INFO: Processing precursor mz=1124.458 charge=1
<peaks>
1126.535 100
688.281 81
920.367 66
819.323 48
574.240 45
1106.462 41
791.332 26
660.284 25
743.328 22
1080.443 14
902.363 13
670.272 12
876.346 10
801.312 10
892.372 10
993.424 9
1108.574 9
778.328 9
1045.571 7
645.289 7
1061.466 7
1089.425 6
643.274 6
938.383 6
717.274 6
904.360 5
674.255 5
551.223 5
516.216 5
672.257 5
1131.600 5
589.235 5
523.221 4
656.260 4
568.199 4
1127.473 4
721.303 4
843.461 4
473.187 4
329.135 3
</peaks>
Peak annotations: 473.187 is internal GFHM, 523.221 is a5, 551.223 is b5, 574.240 is y4, 660.284 is a6, 670.272 is b6-18, 688.281 is b6, 721.303 is y5, 778.328 is y6, 791.332 is a7, 801.312 is b7-18, 819.323 is b7, 892.372 is y7, 902.363 is b8-18, 920.367 is b8, 993.424 is y8
Hits:
1) MTNGFHMTW	almost certain, 99%
Formula: C50H69N13O13S2
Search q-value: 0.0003
From protein: Tubulin polyglutamylase complex subunit 2 (TPGS2, Q68CL5)
Residues: 71-79
Measured neutral mass: 1123.451 Da
Residues the ladder does not order: none

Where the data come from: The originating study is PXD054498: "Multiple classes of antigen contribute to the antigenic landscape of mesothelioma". Species of origin: Homo sapiens. Sample conditions: material: pleural effusion cells; clinical group: epithelioid malignant pleural mesothelioma; extract: HLA class I peptides (W6/32 immunoprecipitation). Data were acquired on peptides that had not been treated with a protease. The mass spectrometer was Bruker Daltonics timsTOF series.